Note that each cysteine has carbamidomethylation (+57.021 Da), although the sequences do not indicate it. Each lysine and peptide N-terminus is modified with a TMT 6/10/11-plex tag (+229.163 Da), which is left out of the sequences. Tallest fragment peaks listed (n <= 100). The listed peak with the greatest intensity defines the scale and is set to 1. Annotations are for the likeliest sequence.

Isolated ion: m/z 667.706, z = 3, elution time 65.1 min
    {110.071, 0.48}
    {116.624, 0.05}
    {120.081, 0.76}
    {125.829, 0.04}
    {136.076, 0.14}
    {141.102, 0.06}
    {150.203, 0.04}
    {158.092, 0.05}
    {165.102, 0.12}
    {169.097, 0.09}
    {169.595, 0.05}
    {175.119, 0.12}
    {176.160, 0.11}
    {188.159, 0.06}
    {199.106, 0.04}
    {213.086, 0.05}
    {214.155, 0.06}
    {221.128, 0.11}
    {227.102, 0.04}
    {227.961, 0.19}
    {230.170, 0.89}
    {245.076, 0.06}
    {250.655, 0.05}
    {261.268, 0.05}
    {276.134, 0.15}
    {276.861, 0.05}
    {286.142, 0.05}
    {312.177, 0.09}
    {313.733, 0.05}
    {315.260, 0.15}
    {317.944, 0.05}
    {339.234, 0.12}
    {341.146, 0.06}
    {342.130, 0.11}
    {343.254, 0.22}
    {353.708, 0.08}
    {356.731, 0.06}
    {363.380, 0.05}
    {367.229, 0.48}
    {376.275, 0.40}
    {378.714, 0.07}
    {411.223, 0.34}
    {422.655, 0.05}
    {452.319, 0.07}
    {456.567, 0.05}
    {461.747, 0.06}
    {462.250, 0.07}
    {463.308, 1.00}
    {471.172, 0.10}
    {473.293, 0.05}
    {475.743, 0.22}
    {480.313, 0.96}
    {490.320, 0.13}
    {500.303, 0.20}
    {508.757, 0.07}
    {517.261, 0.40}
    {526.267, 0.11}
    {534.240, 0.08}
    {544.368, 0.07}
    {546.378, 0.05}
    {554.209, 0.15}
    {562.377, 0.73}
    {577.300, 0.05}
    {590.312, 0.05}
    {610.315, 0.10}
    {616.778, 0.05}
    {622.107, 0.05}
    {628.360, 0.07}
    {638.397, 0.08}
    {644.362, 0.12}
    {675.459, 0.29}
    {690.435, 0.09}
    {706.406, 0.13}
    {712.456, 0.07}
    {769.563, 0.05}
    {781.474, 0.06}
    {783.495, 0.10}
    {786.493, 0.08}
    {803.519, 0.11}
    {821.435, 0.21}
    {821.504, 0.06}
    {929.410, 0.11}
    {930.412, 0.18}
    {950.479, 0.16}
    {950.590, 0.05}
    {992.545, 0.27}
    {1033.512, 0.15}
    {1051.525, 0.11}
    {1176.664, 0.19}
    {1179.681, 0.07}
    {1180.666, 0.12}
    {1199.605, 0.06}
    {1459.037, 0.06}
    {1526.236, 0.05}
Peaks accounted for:
* 463.308 = y2
* 480.313 = b2
* 230.170 = whole tag
* 120.081 = immonium F
* 562.377 = y3
* 367.229 = b1
* 110.071 = immonium H
* 517.261 = b7-H2O^2+
* 376.275 = y1
* 411.223 = b5^2+
* 675.459 = y4
* 475.743 = b6^2+
* 821.435 = b5
* 950.479 = b6
* 1033.512 = b7-H2O
* 276.134 = int(FQ)
* 706.406 = b4
* 339.234 = a1
* 526.267 = b7^2+
* 803.519 = y5
* 342.130 = int(PED)
* 1051.525 = b7
* 471.172 = int(PEDE)
* 353.708 = b4^2+
* 786.493 = y5-NH3
* 452.319 = a2
* 544.368 = y3-H2O
* 245.076 = int(ED)
* 950.590 = y6
* 227.102 = int(PE)
* 199.106 = int(PE-CO)
Best match: HLPEDETFQLVSK, 99%
PTMs: only the fixed ones
Formula: C85[13C]8H147N19[15N]2O27
Bonds covered: 11 of 12
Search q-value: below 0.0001
Measured neutral mass: 2000.096 Da
Stretches of unproven order: P3-E4

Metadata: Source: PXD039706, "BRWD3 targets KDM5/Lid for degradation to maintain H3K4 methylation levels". The sample was prepared from Drosophila melanogaster. Sample details: material: embryos; time: 18-24 h after egg laying; extract: anti-HA immunoprecipitation; mixed conditions: BRWD3-HA IP and Oregon-R control IP, 3 replicates each. The sample was digested using trypsin. Acquired on Orbitrap Fusion with HCD.